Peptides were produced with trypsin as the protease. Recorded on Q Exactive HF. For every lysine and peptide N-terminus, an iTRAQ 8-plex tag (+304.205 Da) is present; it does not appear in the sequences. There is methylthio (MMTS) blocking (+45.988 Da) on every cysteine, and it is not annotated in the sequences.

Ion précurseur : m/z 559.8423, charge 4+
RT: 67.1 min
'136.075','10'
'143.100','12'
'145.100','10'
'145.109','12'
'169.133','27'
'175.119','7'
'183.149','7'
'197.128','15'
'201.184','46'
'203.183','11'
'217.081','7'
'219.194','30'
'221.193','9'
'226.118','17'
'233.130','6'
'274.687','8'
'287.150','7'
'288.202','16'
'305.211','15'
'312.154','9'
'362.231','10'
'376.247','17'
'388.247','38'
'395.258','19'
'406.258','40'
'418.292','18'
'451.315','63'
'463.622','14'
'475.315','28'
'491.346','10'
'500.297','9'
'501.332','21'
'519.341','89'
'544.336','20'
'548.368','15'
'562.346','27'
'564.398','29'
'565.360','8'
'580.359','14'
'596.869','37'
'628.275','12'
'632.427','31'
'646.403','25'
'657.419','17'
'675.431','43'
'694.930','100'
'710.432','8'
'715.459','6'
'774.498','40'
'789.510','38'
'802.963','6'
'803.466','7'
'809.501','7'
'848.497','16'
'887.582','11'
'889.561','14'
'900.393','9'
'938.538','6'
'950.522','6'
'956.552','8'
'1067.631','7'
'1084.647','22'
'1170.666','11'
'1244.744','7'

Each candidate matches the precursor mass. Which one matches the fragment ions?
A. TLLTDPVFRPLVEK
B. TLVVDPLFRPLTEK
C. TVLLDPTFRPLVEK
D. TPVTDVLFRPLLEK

Answer: A, TLLTDPVFRPLVEK. Ion types: b and y; matched: 12 for A, 4 for B, 5 for C and 3 for D.

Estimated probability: 99%
Fragment assignments: {"169.133": "internal PV-CO", "197.128": "internal PV", "217.081": "internal TD", "305.211": "cleaved tag", "312.154": "internal DPV", "388.247": "y4-NH3++", "406.258": "b1", "451.315": "y1", "463.622": "y9+++", "491.346": "a2", "500.297": "internal PVFR", "501.332": "b2-H2O", "519.341": "b2", "562.346": "y2-H2O", "580.359": "y2", "596.869": "y7++", "632.427": "b3", "646.403": "y8++", "694.930": "y9++", "710.432": "internal PVFRPL", "715.459": "b4-H2O", "774.498": "y4-H2O", "802.963": "y11++", "803.466": "y11++ iso1", "848.497": "b5", "889.561": "y5"}